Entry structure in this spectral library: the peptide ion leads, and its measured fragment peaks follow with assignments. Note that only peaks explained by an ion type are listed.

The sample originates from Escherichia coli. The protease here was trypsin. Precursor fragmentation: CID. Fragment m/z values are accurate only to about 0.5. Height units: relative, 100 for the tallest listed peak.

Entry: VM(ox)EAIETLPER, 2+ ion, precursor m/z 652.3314
401.2 100 y3
402.1 14 y3 M+1
447.1 26 b4
514.2 27 y4
560.2 37 b5
602.9 22 y10 2+
615.2 58 y5
643.3 58 p-H2O 2+
689.2 25 b6
744.3 93 y6
745.3 22 y6 M+1
790.3 14 b7
857.3 51 y7
858.4 15 y7 M+1
885.3 40 b8-H2O
903.3 60 b8
928.4 21 y8
1057.4 60 y9
1058.4 24 y9 M+1
P(correct): 0.99

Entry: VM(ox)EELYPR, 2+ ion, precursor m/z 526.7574
175.1 9 y1
247.0 18 b2
272.1 27 y2
376.1 9 b3
435.1 43 y3
477.1 24 a4 or y7 2+
505.1 37 b4
517.9 84 p-H2O 2+
548.2 20 y4
618.2 14 b5
677.2 23 y5
781.2 18 b6
806.3 100 y6
807.3 34 y6 M+1
P(correct): 0.99

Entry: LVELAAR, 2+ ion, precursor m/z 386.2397
175.1 6 y1
185.2 30 a2
213.2 31 b2
246.1 4 y2
317.2 8 y3
342.1 11 b3
377.3 18 p-H2O 2+
430.2 12 y4
431.2 2 y4 M+1
455.2 4 b4
526.2 3 b5
559.2 100 y5
560.2 28 y5 M+1
658.3 4 y6
P(correct): 0.99

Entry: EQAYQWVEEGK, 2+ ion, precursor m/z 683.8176
311.1 46 b3-H2O
333.2 17 y3
444.1 14 y4-H2O
462.1 75 y4
463.1 28 y4 M+1
474.1 50 b4-H2O
555.4 17 y9 2+
561.2 56 y5
602.1 38 b5-H2O
674.7 47 p-H2O 2+
747.2 100 y6
788.2 61 b6-H2O
875.3 69 y7
887.3 53 b7-H2O
1038.4 27 y8
1109.4 26 y9
1110.4 22 y9 M+1
P(correct): 0.99